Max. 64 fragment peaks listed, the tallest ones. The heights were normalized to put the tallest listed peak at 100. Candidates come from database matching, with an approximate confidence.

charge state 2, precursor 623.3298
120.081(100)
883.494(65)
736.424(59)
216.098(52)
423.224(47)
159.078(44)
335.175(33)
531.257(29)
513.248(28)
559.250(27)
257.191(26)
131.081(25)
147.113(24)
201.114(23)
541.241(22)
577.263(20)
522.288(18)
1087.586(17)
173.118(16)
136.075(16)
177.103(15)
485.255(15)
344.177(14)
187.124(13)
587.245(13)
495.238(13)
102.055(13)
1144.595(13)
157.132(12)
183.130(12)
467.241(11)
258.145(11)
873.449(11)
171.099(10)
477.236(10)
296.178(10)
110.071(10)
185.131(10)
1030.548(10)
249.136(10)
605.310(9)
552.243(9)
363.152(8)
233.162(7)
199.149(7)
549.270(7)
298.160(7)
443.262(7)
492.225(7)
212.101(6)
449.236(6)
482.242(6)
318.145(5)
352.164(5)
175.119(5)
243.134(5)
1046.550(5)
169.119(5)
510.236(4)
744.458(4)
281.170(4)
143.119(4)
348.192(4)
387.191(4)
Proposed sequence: TGGFFITVFEK
Estimated probability: 0.99
Runners-up: none
Monoisotopic mass: 1244.6441 Da
Error: +0.7 ppm
Intensity explained: 51%
Bonds covered: 8 of 10
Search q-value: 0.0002
Observed mass: 1244.645 Da
Ions assigned:
mz,ion
147.113,y1
423.224,y3
522.288,y4
736.424,y6
883.494,y7
1030.548,y8
1087.586,y9
1144.595,y10
159.078,b2
216.098,b3
510.236,b5
258.145,y2-H2O
492.225,b5-H2O
605.310,b6-H2O
131.081,a2
482.242,a5
348.192,internal-TVF
352.164,internal-GFF
477.236,internal-TVFE
102.055,imm. E
120.081,imm. F

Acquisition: Cleaved with trypsin.